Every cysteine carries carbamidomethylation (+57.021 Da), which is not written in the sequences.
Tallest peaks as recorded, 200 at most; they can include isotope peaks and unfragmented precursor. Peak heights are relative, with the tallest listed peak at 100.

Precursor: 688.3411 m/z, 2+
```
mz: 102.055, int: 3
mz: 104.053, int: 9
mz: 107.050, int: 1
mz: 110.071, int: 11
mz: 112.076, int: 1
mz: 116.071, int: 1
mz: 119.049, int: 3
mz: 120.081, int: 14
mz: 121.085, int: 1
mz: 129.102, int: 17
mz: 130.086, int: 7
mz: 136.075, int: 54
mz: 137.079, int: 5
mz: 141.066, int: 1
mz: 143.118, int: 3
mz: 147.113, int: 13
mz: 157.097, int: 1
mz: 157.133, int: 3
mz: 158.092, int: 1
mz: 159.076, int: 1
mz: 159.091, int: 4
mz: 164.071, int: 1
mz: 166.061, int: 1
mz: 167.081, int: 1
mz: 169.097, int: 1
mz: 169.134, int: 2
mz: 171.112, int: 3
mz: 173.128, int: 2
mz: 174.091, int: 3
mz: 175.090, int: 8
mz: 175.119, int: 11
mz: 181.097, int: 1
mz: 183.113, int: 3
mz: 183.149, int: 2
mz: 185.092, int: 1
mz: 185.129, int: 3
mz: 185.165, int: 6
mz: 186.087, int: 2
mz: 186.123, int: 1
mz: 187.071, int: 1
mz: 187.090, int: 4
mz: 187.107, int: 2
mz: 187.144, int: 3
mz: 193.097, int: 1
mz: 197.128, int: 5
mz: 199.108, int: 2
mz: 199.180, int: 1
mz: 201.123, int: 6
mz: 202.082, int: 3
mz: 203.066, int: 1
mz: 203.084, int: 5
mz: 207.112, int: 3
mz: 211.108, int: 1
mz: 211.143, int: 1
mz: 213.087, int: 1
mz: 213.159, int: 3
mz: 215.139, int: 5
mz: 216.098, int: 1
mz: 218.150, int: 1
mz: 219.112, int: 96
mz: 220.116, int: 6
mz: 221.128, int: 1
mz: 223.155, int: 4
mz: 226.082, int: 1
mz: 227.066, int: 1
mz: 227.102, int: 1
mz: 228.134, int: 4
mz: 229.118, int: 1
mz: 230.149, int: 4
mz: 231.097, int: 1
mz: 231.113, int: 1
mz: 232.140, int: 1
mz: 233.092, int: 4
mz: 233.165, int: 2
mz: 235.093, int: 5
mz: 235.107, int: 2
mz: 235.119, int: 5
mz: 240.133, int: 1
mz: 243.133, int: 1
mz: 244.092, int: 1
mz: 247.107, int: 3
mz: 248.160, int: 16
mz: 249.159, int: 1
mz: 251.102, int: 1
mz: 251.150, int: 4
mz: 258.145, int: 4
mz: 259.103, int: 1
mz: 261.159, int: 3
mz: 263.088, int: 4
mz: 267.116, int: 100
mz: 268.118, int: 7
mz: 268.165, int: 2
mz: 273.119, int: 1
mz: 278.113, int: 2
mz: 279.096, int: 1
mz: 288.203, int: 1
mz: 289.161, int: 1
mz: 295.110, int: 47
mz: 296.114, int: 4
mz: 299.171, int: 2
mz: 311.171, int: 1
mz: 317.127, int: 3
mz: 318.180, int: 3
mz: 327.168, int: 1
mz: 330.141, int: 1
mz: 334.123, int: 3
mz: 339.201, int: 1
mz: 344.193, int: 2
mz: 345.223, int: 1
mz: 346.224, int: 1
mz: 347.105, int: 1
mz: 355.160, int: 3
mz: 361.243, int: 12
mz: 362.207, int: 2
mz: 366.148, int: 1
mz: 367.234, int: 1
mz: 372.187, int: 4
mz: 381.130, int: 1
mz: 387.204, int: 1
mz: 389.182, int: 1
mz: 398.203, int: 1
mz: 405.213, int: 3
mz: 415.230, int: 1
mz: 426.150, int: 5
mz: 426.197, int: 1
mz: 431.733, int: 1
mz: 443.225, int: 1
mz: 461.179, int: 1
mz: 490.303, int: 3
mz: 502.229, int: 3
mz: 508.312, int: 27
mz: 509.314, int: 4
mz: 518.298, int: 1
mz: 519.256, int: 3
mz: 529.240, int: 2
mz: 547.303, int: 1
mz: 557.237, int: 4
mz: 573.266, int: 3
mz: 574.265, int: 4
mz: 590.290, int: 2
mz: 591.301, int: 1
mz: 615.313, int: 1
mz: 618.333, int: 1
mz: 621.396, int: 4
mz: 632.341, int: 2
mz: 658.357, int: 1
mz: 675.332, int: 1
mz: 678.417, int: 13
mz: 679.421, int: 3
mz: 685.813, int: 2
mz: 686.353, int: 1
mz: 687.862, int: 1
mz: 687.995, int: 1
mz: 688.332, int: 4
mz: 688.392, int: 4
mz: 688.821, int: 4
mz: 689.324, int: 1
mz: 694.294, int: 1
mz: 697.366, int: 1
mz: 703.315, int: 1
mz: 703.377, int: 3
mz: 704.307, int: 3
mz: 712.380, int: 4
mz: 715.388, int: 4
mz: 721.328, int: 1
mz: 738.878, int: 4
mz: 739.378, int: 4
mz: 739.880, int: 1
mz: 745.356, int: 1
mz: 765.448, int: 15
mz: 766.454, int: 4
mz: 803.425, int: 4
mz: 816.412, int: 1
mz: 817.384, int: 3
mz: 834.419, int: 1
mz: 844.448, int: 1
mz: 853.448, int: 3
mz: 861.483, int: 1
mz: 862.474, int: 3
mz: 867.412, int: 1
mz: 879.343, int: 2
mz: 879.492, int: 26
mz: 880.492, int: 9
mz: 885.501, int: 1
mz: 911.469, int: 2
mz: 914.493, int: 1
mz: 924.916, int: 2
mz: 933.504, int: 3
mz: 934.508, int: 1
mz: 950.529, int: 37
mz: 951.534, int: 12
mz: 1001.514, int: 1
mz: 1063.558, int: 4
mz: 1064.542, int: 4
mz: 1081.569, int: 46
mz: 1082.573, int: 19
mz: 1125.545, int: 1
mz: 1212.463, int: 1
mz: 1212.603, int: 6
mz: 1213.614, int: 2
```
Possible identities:
1) YMMANSGIFLTK (almost certain, 99%)
Calculated monoisotopic mass: 1374.6676 Da
Precursor error: +0.0 ppm
Neutral mass: 1374.668 Da
Residues the ladder does not order: none
Fragment assignments: imm(M) (104.05), imm(F) (120.08), imm(F) isotope (121.09), y(1)-H2O (129.10), y(1)-NH3 (130.09), imm(Y) (136.08), imm(Y) isotope (137.08), internal GI-CO (143.12), y(1) (147.11), internal AN-CO (158.09), internal GI (171.11), internal MA-CO (175.09), internal AN (186.09), internal LT-CO (187.14), internal LT-H2O (197.13), internal NS (202.08), internal MA (203.08), internal LT (215.14), y(2)-H2O (230.15), internal IF-CO (233.17), internal MM-CO (235.09), internal SGI-H2O (240.13), y(2) (248.16), internal SGI (258.15), internal NSG (259.10), internal IF (261.16), internal MM (263.09), a(2) (267.12), a(2) isotope (268.12), internal ANS (273.12), b(2) (295.11), b(2) isotope (296.11), internal MAN (317.13), internal GIF (318.18), internal ANSG (330.14), internal MMA (334.12), y(3) (361.24), internal FLT (362.21), internal NSGI (372.19), internal SGIF (405.21), b(3) (426.15), y(8)-NH3²⁺ (431.73), y(4)-H2O (490.30), y(4) (508.31), y(4) isotope (509.31), y(5) (621.40), y(6) (678.42), y(6) isotope (679.42), y(7) (765.45), y(7) isotope (766.45), y(8)-H2O (861.48), y(8) (879.49), y(8) isotope (880.49), y(9)-NH3 (933.50), y(9)-NH3 isotope (934.51), y(9) (950.53), y(9) isotope (951.53), y(10)-H2O (1063.56), y(10)-NH3 (1064.54), y(10) (1081.57), y(10) isotope (1082.57), y(11) (1212.60), y(11) isotope (1213.61)

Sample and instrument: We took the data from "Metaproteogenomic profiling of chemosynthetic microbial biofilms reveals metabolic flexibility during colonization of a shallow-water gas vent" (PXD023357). The sample: organism: microbial mat metagenome (Epsilon- and Gammaproteobacteria); material: filamentous microbial biofilm; setting: shallow-water marine gas vent, about 3 m depth; extract: total protein, Laemmli buffer and urea, in-gel trypsin digest; method: label-free nanoLC-MS/MS, C18, Q Exactive HF, data-dependent acquisition. Protein cleavage by trypsin.